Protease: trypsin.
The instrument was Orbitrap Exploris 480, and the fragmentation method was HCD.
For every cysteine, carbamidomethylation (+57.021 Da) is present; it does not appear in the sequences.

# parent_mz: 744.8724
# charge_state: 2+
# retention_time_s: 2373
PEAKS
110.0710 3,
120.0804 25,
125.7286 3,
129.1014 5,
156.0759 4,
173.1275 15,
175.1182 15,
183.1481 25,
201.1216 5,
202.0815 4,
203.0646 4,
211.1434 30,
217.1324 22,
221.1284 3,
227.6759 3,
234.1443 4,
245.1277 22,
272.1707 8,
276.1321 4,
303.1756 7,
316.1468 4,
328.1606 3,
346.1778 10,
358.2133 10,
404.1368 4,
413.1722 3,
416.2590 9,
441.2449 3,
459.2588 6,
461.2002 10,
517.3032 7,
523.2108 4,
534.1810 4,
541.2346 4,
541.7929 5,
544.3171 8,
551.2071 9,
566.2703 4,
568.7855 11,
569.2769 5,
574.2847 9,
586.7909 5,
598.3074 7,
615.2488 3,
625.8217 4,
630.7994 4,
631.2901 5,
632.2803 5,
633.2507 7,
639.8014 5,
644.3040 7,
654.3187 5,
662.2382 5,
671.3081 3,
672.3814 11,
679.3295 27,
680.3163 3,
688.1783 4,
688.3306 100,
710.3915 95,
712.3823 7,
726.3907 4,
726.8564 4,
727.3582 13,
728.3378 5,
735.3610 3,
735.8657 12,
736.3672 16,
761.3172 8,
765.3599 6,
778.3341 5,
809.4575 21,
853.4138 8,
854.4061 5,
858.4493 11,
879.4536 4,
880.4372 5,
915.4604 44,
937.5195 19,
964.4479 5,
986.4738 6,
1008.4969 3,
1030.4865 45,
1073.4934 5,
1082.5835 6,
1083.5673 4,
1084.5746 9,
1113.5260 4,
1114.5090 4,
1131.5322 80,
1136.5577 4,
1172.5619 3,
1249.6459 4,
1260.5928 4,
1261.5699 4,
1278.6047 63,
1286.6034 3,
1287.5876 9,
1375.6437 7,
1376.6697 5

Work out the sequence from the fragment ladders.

The precursor m/z of 744.8724 at charge 2+ translates to a neutral mass of 1487.730 Da.

y ions read from the C-terminal end; the starting point is water plus a proton (19.018):
y1 175.1182: +156.1004 = R
y2 303.1756: +128.0574 = Q
y3 416.2590: +113.0834 = L/I
y4 544.3171: +128.0581 = Q
y5 672.3814: +128.0643 = Q
y ion 915.4604: +243.0790 = possibly D + Q, or E + N
y ion 1030.4865: +115.0261 = D
y ion 1131.5322: +101.0457 = T
y ion 1278.6047: +147.0725 = F
y ion 1375.6437: +97.0390 = P
Last y -> MH+ (whole peptide): 113.09 = L/I

With a proton (1.007) as the starting point, the b ladder from the N-terminus reads:
b2 211.1434: +210.1361 = possibly L/I + P
b3 358.2133: +147.0699 = F
b4 459.2588: +101.0455 = T
b5 574.2847: +115.0259 = D
b ion 1073.4934: +499.2087 = a gap, left open
Remaining mass between the last b ion and MH+ - H2O: 397.23 = a gap, left open

From these steps alone: LPFTD<gap 243.0790>QQLQR. Read L as L or I.

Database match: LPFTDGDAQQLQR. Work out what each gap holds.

GDA accounts for the 243.0790 gap (calc. 243.086).
Whole peptide: calculated 1487.737 Da, measured 1487.730.

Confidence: very strong, 99%
Marked peaks:
688.3306 y(12)^2
1131.5322 y(10)
1278.6047 y(11)
1030.4865 y(9)
915.4604 y(8)
211.1434 b(2)
679.3295 y(12)-H2O^2
183.1481 a(2)
120.0804 imm(F)
217.1324 internal PF-CO
245.1277 internal PF
736.3672 p-NH3^2
175.1182 y(1)
735.8657 p-H2O^2
672.3814 y(5)
461.2002 internal PFTD
358.2133 b(3)
416.2590 y(3)
574.2847 b(5)
544.3171 y(4)
303.1756 y(2)
1375.6437 y(12)
633.2507 internal PFTDGD
459.2588 b(4)
631.2901 y(11)-NH3^2
639.8014 y(11)^2
1073.4934 b(10)
1114.5090 y(10)-NH3
566.2703 y(10)^2
1113.5260 y(10)-H2O
1261.5699 y(11)-NH3
1260.5928 y(11)-H2O
630.7994 y(11)-H2O^2
726.3907 y(6)-NH3
328.1606 internal AQQ
441.2449 b(4)-H2O